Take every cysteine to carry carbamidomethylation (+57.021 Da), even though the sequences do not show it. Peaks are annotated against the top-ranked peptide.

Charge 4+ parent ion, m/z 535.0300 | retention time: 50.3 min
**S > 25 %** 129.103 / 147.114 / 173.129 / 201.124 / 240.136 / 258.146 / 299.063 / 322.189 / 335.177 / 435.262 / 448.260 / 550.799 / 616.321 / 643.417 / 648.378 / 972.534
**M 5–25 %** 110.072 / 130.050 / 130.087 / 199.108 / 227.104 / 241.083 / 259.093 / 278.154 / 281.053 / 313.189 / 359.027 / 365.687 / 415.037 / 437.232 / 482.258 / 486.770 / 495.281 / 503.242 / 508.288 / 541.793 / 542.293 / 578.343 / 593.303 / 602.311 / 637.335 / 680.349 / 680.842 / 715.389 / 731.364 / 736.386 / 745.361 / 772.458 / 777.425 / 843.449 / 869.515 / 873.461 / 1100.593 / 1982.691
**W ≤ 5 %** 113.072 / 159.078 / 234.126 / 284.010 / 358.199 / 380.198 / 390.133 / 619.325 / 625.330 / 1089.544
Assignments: 147.114 (y1); 278.154 (y2); 335.177 (y3); 448.260 (y4); 648.378 (y6); 777.425 (y7); 159.078 (b2); 258.146 (b3); 508.288 (b5); 637.335 (b6); 873.461 (b8); 437.232 (b8^2+); 972.534 (b9); 486.770 (b9^2+); 1100.593 (b10); 550.799 (b10^2+); 616.321 (b11^2+); 680.349 (b12^2+); 129.103 (y1-H2O); 130.087 (y1-NH3); 240.136 (b3-H2O); 619.325 (b6-H2O); 541.793 (b10-H2O^2+); 542.293 (b10-NH3^2+); 173.129 (internal TV-CO); 201.124 (internal TV); 380.198 (internal IHE); 503.242 (internal HEVH); 110.072 (imm H)
Candidate peptides:
* GTVIHEVHVQMQELSLGMK at M+1 60%
* GTVIHEVHVQMQ[Deamidated]ELSLGMK 30%
The 1 Da shift has two readings: isotope or deamidation.
Neutral mass: 2136.091 Da (M+1 peak)

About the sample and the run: The analysed material came from Homo sapiens. Protease: trypsin. Fragmentation: HCD.